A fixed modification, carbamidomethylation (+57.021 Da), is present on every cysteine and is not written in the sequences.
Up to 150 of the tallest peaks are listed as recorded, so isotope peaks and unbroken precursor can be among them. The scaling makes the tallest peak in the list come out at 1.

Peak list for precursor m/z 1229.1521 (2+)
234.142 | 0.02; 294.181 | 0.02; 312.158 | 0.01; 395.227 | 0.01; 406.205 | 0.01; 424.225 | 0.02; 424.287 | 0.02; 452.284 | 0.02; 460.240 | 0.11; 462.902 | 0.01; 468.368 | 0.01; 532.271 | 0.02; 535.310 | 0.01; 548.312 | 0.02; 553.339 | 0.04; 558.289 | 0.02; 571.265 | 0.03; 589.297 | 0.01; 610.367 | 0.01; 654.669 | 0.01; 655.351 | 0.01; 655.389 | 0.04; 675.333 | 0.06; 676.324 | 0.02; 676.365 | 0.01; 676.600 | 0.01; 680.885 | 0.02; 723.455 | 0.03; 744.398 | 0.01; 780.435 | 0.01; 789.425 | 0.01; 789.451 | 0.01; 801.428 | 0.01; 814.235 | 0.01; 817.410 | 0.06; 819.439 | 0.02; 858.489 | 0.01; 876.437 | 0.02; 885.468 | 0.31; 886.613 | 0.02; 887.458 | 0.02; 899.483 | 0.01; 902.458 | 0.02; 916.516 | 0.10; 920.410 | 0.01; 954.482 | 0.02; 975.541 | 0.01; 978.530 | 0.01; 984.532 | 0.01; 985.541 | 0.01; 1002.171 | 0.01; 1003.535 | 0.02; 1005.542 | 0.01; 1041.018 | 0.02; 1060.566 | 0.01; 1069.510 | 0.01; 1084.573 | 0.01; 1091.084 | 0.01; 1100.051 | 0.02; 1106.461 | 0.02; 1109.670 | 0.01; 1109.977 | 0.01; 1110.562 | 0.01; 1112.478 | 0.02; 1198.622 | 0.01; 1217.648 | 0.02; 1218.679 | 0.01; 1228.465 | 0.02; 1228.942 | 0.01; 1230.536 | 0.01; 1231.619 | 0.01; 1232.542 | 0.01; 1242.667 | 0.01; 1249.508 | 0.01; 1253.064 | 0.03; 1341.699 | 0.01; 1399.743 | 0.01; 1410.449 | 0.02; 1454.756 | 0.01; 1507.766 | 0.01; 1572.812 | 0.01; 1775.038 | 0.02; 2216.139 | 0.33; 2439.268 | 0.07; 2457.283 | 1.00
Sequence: IQPLTTYVSGGVQEVPLSQPESK
Assignment confidence: very strong
Modified residues: none; Monoisotopic mass: 2456.2799 Da; Bonds covered: 12 of 22; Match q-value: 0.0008; Organism: Mus musculus; Measured neutral mass: 2456.290 Da; Termini: one end was not made by the enzyme; Stretches of unproven order: I1-Q2, P3-L4, Y7-V8, G11-E14, P16-L17, S18-Q19, P20-E21, S22-K23
What each peak is:
234.142  y2+
452.284  b4+
460.240  y4+
553.339  b5+
571.265  y5-NH3+
675.333  y6+
885.468  y8+
899.483  b8-NH3+
902.458  y17++
916.516  b8+
984.532  y9+
985.541  b9-H2O+
1003.535  b9+
1060.566  b10+
1100.051  y21-NH3++
1198.622  b12-H2O+
1454.756  y14+
1572.812  b15+
2216.139  y21+
2457.283  parent+

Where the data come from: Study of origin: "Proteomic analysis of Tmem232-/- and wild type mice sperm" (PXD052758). The sample was taken from Mus musculus. Recorded for this sample: material: sperm from caudal epididymis; time: 8 weeks old; multiplexed genotypes: Tmem232 knockout and wild type. The sample was digested using trypsin. Measurements were performed with timsTOF Pro as the instrument. The software merged each recognised isotope cluster into one peak at charge 1.